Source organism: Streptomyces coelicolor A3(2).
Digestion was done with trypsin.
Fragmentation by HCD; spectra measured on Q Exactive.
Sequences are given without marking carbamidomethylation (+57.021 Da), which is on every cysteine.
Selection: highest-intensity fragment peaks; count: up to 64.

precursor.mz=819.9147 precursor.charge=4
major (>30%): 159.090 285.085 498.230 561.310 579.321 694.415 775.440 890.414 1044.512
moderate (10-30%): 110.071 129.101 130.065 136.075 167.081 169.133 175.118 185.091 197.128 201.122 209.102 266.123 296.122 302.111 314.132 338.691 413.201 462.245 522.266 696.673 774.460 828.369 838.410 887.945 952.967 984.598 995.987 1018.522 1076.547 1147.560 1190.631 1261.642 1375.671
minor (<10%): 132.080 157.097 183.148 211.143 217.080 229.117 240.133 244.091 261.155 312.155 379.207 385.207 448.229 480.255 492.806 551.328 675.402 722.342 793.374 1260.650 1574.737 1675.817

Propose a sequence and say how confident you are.
AHGLTVPVWDLPSEVTAQDIEKPAAEFAER
Estimated probability: 0.99

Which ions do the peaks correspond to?
110.071 [imm H]; 157.097 [int(PS-CO)]; 159.090 [imm W]; 167.081 [int(PS-H2O)]; 169.133 [int(VP-CO)]; 175.118 [y1+]; 183.148 [int(LP-CO)]; 185.091 [int(PS)]; 197.128 [int(VP)]; 201.122 [int(TV)]; 209.102 [b2+]; 211.143 [int(LP)]; 217.080 [int(SE)]; 229.117 [int(DL)]; 240.133 [int(PAA)]; 244.091 [int(QD)]; 266.123 [b3+]; 296.122 [int(PSE-H2O)]; 302.111 [int(WD)]; 314.132 [int(PSE)]; 338.691 [b7++]; 379.207 [b4+]; 413.201 [int(DLPS)]; 462.245 [b5-H2O+]; 480.255 [b5+]; 498.230 [int(PVWD)]; 522.266 [y4+]; 551.328 [a6+]; 561.310 [b6-H2O+]; 579.321 [b6+]; 696.673 [y19+++]; 722.342 [y6+]; 775.440 [b8+]; 793.374 [y7+]; 838.410 [y15++]; 887.945 [y16++]; 995.987 [y18++]; 1018.522 [y9+]; 1044.512 [y19++]; 1076.547 [b10+]; 1147.560 [y10+]; 1260.650 [y11+]; 1375.671 [y12+]; 1675.817 [y15+]

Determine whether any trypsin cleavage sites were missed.
None.

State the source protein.
DUF5926 domain-containing protein (SCO3974, Q93J33), residues 262 to 291.

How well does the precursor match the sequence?
Calculated m/z 819.9188 implies an error of -5.1 ppm.